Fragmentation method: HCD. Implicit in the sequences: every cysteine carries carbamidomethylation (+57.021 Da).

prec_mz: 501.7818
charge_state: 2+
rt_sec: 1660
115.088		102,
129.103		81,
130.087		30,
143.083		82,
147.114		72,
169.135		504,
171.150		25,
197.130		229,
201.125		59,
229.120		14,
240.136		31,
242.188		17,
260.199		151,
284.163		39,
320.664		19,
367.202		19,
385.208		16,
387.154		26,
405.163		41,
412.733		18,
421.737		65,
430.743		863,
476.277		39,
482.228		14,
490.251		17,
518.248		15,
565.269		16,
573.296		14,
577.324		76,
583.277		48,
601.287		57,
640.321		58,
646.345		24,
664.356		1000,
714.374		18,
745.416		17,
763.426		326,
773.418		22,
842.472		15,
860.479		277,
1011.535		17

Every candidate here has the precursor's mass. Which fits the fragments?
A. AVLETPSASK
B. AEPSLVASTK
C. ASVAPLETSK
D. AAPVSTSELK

The answer is AAPVSTSELK, option D. Compare the matched b and y ions: 1 for A, 1 for B, 3 for C and 10 for D.

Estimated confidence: very high
Fragment annotation:
a2: 115.088
y1-H2O: 129.103
y1-NH3: 130.087
b2: 143.083
y1: 147.114
int PV-CO: 169.135
int PV: 197.130
b3: 240.136
y2-H2O: 242.188
y2: 260.199
int PVS: 284.163
int PVST: 385.208
int STSE: 405.163
y8-H2O++: 421.737
y8++: 430.743
y4: 476.277
y5: 577.324
int PVSTSE: 601.287
y6-H2O: 646.345
y6: 664.356
y7-H2O: 745.416
y7: 763.426
y8-H2O: 842.472
y8: 860.479